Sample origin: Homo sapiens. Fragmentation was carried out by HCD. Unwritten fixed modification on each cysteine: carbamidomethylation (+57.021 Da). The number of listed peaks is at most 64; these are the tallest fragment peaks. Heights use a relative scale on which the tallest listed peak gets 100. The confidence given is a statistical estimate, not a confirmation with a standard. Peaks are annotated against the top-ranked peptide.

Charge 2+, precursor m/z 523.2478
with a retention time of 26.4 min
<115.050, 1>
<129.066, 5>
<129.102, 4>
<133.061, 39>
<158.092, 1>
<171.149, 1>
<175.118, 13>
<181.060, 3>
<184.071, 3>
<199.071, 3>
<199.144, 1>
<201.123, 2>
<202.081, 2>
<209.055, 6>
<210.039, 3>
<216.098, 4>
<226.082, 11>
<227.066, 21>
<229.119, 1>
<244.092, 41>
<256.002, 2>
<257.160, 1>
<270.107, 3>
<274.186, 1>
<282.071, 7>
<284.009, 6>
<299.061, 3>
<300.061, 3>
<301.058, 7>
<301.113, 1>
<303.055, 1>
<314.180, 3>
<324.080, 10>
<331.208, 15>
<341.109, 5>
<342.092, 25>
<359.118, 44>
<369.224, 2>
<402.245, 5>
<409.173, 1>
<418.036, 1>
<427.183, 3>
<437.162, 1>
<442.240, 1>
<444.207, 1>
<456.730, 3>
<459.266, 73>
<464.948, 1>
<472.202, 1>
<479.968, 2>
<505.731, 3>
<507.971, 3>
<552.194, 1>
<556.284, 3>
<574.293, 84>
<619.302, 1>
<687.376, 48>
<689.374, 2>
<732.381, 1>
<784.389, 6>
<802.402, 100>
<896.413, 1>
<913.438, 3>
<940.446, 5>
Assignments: 175.118 [y1 +R] | 274.186 [y2 +V] | 331.208 [y3 +G] | 402.245 [y4 +A] | 459.266 [y5 +G] | 574.293 [y6 +D] | 687.376 [y7 +L] | 802.402 [y8 +D] | 244.092 [b2 +DQ] | 359.118 [b3 +D] | 472.202 [b4 +L] | 158.092 [y1-NH3] | 257.160 [y2-NH3] | 314.180 [y3-NH3] | 442.240 [y5-NH3] | 556.284 [y6-H2O] | 784.389 [y8-H2O] | 913.438 [y9-NH3] | 456.730 [y9-H2O(2+)] | 226.082 [b2-H2O] | 227.066 [b2-NH3] | 341.109 [b3-H2O] | 342.092 [b3-NH3] | 216.098 [a2] | 444.207 [a4] | 129.066 [int. GA] | 201.123 [int. DL-CO] | 229.119 [int. DL] | 301.113 [int. DGAG]
Candidates, best first:
1) DQDLDGAGVR (99%)
Modifications: none
Formula: C41H68N14O18
Calculated monoisotopic mass: 1044.4836 Da
Mass error: -2.4 ppm
Cleavages seen: 8 of 9
Protein: Zinc finger CCCH domain-containing protein 18 (ZC3H18, Q86VM9)
Position in protein: 35-44
Residues the ladder does not order: D1-Q2